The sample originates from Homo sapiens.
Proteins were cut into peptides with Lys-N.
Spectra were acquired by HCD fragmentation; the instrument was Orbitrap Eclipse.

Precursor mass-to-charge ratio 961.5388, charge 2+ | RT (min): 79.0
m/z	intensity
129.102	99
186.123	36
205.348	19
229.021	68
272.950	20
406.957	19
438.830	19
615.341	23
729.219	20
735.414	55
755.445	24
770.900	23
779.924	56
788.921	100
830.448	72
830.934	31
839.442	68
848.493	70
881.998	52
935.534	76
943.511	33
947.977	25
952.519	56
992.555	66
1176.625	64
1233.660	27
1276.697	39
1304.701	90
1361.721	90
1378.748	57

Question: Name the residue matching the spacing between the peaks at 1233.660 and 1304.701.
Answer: For a gap of 71.041, the match is alanine (A), with residue mass 71.037.

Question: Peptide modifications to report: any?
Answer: Yes, this peptide has acetylation on the N-terminus.

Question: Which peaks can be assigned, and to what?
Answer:
186.123: int(GK)
735.414: b7
779.924: b17-H2O++
788.921: b17++
830.448: b18-H2O++
830.934: b18-NH3++
839.442: b18++
848.493: b8
935.534: b9
952.519: p-H2O++
992.555: b10
1176.625: b12
1233.660: b13
1276.697: a14
1304.701: b14
1361.721: b15

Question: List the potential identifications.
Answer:
#1 [Acetyl]-SGPRPVVLSGPSGAGKSTLL (99%)